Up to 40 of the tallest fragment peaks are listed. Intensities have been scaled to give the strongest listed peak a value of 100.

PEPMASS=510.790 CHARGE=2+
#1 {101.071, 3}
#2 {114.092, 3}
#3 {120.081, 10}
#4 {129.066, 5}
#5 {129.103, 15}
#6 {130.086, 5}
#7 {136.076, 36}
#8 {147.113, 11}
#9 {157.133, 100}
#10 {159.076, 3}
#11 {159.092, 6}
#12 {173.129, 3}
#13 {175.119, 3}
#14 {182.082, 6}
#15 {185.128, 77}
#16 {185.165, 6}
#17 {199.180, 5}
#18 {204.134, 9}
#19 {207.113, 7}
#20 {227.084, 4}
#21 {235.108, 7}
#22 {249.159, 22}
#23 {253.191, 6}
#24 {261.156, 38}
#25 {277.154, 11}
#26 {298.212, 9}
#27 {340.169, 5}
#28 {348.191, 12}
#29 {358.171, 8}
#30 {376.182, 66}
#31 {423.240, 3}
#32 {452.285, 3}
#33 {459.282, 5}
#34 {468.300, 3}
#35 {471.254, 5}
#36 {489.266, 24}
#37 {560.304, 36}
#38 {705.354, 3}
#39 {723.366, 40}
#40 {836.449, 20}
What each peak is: 147.113 y1, 204.134 y2, 261.156 y3, 376.182 y4, 489.266 y5, 560.304 y6, 723.366 y7, 836.449 y8, 185.128 b2, 298.212 b3, 129.103 y1-H2O, 130.086 y1-NH3, 358.171 y4-H2O, 157.133 a2, 207.113 int(YA-CO), 235.108 int(YA), 249.159 int(LY-CO), 277.154 int(LY), 348.191 int(LYA), 136.076 immonium Y
Proposed peptide: ALLYAIN[Deamidated]GGK (0.99)
PTMs: deamidation on N7; Elemental formula: C47H77N11O14; Calculated monoisotopic mass: 1019.5651 Da; Bonds covered: 8 of 9; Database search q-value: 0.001; Stretches of unproven order: A1-L2

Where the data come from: Cleavage enzyme: trypsin. MS instrument: Q Exactive HF | fragmentation: HCD.